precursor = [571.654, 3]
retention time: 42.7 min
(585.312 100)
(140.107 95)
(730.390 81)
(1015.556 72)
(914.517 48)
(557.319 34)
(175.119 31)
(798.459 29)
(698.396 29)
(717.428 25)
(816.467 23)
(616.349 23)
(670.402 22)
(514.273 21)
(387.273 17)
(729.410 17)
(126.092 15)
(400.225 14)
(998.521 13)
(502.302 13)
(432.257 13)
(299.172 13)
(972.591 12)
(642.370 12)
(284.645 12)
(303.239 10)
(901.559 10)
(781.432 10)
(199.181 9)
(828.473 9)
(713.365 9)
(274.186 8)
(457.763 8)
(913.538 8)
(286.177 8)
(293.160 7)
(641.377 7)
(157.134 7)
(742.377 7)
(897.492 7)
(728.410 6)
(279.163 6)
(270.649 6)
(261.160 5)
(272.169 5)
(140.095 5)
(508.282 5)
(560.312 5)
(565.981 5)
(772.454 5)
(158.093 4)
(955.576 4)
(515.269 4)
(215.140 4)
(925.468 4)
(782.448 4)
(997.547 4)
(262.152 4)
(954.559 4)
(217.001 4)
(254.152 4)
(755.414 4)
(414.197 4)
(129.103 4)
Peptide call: TRAANAITK[Propionyl]NNDLVR [strong]
Mods: propionylation on K9; Formula: C71H125N25O24; Calculated mass: 1711.9329 Da; Share of listed intensity explained: 62%; Protein's organism: Homo sapiens; Stretches of unproven order: T1-R2
Assignments: y1 175.119 | y2 274.186 | y3 387.273 | y4 502.302 | y5 616.349 | y6 730.390 | y7 914.517 | y7(2+) 457.763 | y8 1015.556 | y8(2+) 508.282 | y13(2+) 728.410 | b4 400.225 | b5 514.273 | b6 585.312 | b6(2+) 293.160 | b7 698.396 | y1-17 158.093 | y6-17 713.365 | y7-17 897.492 | y8-18 997.547 | y8-17 998.521 | b6-17(2+) 284.645 | b8-18 781.432 | a6 557.319 | a7 670.402 | p-17(3+) 565.981 | int IT 215.140 | int TK[Propionyl] 286.177 | int K[Propionyl]N 299.172

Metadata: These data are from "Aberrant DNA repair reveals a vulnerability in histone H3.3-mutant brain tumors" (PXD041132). The material is from Homo sapiens. Digestion protease: trypsin. Acquisition: HCD on Q Exactive HF.